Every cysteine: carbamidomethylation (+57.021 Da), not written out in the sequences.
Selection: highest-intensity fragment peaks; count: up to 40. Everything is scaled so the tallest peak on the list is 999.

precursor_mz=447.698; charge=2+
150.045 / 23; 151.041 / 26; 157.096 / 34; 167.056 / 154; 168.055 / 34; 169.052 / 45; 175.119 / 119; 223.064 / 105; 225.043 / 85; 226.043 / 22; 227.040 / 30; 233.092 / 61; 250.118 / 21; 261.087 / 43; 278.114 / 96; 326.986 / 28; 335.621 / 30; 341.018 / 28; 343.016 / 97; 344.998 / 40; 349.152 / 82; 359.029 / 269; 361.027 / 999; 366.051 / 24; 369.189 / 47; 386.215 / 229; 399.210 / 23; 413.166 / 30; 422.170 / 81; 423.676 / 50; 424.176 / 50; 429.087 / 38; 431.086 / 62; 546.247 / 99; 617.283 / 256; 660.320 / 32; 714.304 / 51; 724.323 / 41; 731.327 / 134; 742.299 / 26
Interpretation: YNACPNR
Confidence: 99%
PTMs: only the fixed ones | Molecular formula: C36H55N13O12S | Theoretical neutral mass: 893.3814 Da | Cleavages seen: 5 of 6 | Source protein: Outer membrane protein c (oprC, O66812) | Measured neutral mass: 893.381 Da
Assignments:
ion	m/z
y5	617.283
y3	386.215
y6	731.327
y1	175.119
y4	546.247
b2	278.114
b3	349.152
y6-NH3	714.304
y3-NH3	369.189
b2-NH3	261.087
a2	250.118

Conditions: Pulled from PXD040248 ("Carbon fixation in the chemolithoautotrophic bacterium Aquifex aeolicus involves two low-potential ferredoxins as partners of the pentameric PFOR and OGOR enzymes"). The sample analysed here came from Aquifex aeolicus. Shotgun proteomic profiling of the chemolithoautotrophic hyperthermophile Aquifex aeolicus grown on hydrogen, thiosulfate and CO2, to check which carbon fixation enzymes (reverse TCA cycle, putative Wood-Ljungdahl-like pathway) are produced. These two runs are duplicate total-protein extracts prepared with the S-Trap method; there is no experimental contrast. Sample details: strain: VF5; material: cells; medium: SME mineral medium with thiosulfate under H2/CO2; time: late exponential phase; extract: total protein extract (5% SDS), S-Trap digestion. The digesting enzyme was trypsin. How were the spectra acquired? On Q Exactive, using HCD.